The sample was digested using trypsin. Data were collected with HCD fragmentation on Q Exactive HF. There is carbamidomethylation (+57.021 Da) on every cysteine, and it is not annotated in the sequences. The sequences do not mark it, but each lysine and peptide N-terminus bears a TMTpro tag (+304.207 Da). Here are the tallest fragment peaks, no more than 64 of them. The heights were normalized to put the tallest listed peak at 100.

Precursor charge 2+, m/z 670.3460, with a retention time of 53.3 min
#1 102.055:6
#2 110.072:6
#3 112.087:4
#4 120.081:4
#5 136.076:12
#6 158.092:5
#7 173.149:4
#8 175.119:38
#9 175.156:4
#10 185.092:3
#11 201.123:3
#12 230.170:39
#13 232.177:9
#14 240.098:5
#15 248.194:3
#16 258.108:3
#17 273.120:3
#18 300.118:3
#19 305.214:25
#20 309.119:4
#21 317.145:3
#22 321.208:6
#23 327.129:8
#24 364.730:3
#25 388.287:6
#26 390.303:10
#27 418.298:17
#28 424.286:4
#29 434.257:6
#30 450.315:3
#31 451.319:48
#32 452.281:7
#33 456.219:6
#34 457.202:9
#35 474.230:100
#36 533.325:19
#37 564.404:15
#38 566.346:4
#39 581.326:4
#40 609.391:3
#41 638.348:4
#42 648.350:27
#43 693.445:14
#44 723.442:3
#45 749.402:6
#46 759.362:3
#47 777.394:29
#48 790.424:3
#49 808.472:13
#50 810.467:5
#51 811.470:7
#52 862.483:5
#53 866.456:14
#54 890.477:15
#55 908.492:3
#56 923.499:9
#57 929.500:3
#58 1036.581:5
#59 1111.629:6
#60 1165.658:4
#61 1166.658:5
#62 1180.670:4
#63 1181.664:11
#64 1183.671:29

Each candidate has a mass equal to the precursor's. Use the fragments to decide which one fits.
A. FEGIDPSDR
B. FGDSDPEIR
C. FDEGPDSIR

A, sequence FEGIDPSDR. Looking at matched b and y ions, we get 7 for A, 2 for B and 2 for C.

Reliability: high, 98%
Identified fragments: y1 +R = 175.119, y4 +PSD = 474.230, y7 +GID = 759.362, b1 +F = 452.281, b2 +E = 581.326, b3 +G = 638.348, b5 +ID = 866.456, y1-NH3 = 158.092, y2-NH3 = 273.120, y4-H2O = 456.219, y4-NH3 = 457.202, a1 = 424.286, int DPS = 300.118, imm(E) = 102.055, imm(R-NH3) = 112.087, imm(F) = 120.081, cleaved tag = 305.214